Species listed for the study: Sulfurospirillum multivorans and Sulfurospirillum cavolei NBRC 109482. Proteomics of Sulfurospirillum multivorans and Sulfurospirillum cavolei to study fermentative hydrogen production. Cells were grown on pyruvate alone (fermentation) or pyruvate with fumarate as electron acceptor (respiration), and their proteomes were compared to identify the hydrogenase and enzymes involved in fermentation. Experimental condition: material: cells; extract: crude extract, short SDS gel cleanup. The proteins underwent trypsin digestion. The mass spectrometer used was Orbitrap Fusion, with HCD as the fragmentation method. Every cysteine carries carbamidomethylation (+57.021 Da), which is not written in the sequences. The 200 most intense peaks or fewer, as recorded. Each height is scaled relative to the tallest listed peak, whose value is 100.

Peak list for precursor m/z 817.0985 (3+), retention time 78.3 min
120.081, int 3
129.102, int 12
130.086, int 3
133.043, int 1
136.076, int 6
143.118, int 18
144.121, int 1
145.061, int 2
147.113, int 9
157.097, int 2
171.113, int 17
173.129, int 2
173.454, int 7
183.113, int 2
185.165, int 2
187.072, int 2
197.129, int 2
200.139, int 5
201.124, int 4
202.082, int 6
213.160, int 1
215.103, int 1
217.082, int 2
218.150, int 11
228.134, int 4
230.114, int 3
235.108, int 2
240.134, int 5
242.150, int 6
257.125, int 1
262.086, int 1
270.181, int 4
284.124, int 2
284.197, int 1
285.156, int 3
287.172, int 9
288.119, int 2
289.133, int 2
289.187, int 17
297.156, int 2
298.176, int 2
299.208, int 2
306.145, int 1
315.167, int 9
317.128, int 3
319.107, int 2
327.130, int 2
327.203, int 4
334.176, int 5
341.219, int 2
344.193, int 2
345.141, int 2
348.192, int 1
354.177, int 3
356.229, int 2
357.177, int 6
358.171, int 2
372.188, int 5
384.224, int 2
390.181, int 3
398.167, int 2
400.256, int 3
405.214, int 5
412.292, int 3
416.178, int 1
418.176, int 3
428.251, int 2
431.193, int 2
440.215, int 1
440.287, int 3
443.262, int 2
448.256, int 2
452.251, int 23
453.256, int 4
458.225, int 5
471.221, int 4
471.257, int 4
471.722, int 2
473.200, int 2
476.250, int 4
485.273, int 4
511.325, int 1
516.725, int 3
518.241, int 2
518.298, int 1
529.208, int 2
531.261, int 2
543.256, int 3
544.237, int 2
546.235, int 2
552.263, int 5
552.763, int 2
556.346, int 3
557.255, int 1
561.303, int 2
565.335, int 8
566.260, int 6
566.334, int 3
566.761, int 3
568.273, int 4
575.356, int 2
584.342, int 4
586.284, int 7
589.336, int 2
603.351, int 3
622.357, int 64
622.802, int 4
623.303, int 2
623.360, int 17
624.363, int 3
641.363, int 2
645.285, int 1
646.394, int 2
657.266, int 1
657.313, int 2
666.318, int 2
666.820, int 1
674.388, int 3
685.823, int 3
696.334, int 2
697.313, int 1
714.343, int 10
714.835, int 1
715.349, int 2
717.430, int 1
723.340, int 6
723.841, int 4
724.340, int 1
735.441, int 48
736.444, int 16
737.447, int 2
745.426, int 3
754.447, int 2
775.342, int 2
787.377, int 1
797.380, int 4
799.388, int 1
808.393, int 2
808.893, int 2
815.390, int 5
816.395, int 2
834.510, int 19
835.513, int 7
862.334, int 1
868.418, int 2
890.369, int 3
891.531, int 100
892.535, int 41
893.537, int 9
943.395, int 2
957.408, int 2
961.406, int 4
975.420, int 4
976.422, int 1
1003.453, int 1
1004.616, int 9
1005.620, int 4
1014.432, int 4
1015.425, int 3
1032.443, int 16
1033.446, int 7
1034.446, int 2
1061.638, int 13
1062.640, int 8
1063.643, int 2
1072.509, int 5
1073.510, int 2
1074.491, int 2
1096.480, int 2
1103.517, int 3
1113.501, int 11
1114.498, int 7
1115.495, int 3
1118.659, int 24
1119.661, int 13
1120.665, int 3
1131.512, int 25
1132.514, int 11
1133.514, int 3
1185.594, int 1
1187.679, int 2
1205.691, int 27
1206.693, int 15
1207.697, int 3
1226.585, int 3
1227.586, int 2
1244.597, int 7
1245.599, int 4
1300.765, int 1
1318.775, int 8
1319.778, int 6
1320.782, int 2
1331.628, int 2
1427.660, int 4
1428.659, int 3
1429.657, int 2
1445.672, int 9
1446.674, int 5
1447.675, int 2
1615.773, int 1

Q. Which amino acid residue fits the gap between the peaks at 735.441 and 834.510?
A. The spacing comes out at 99.069. That corresponds to valine (V), residue mass 99.068.

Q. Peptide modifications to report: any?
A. No, there is none to report.

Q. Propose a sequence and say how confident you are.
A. GIADTQQTCGVLSGGIGVLGLYAAK 99%

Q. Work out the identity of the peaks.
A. [(147.113, "y1"), (218.150, "y2"), (289.187, "y3"), (452.251, "y4"), (565.335, "y5"), (622.357, "y6"), (735.441, "y7"), (834.510, "y8"), (891.531, "y9"), (1004.616, "y10"), (1061.638, "y11"), (1118.659, "y12"), (1205.691, "y13"), (603.351, "y13^2+"), (1318.775, "y14"), (171.113, "b2"), (242.150, "b3"), (357.177, "b4"), (458.225, "b5"), (586.284, "b6"), (714.343, "b7"), (815.390, "b8"), (975.420, "b9"), (1032.443, "b10"), (1131.512, "b11"), (1244.597, "b12"), (1331.628, "b13"), (1445.672, "b15"), (1615.773, "b17"), (129.102, "y1-H2O"), (130.086, "y1-NH3"), (200.139, "y2-H2O"), (201.124, "y2-NH3"), (1187.679, "y13-H2O"), (1300.765, "y14-H2O"), (440.215, "b5-H2O"), (568.273, "b6-H2O"), (696.334, "b7-H2O"), (697.313, "b7-NH3"), (797.380, "b8-H2O"), (957.408, "b9-H2O"), (1014.432, "b10-H2O"), (1113.501, "b11-H2O"), (1226.585, "b12-H2O"), (1427.660, "b15-H2O"), (143.118, "a2"), (1103.517, "a11"), (145.061, "int SG"), (157.097, "int GV"), (185.165, "int VL-CO"), (187.072, "int AD"), (202.082, "int SGG"), (213.160, "int VL"), (217.082, "int DT"), (228.134, "int GGI"), (230.114, "int TQ"), (235.108, "int YA"), (257.125, "int QQ"), (262.086, "int TC"), (270.181, "int GVL"), (284.197, "int LGL"), (285.156, "int GGIG"), (288.119, "int ADT"), (306.145, "int YAA"), (315.167, "int LSGG"), (317.128, "int CGV"), (319.107, "int TCG"), (327.130, "int DTQ-H2O"), (327.203, "int GIGV"), (334.176, "int GLY"), (345.141, "int DTQ"), (348.192, "int LYA"), (358.171, "int TQQ"), (405.214, "int GLYA"), (416.178, "int ADTQ"), (418.176, "int TCGV"), (473.200, "int DTQQ"), (133.043, "imm(C(cam))"), (136.076, "imm(Y)"), (144.121, "a2 13C"), (453.256, "y4 13C"), (566.334, "y5 13C"), (623.360, "y6 13C"), (624.363, "y6 13C2"), (715.349, "b7 13C"), (736.444, "y7 13C"), (737.447, "y7 13C2"), (816.395, "b8 13C"), (835.513, "y8 13C"), (892.535, "y9 13C"), (893.537, "y9 13C2"), (976.422, "b9 13C"), (1005.620, "y10 13C"), (1033.446, "b10 13C"), (1034.446, "b10 13C2"), (1062.640, "y11 13C"), (1063.643, "y11 13C2"), (1114.498, "b11-H2O 13C"), (1115.495, "b11-H2O 13C2"), (1119.661, "y12 13C"), (1120.665, "y12 13C2"), (1132.514, "b11 13C"), (1133.514, "b11 13C2"), (1206.693, "y13 13C"), (1207.697, "y13 13C2"), (1227.586, "b12-H2O 13C"), (1245.599, "b12 13C"), (1319.778, "y14 13C"), (1320.782, "y14 13C2"), (1428.659, "b15-H2O 13C"), (1429.657, "b15-H2O 13C2"), (1446.674, "b15 13C"), (1447.675, "b15 13C2")]

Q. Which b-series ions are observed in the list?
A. b2, b3, b4, b5, b6, b7, b8, b9, b10, b11, b12, b13, b15 and b17.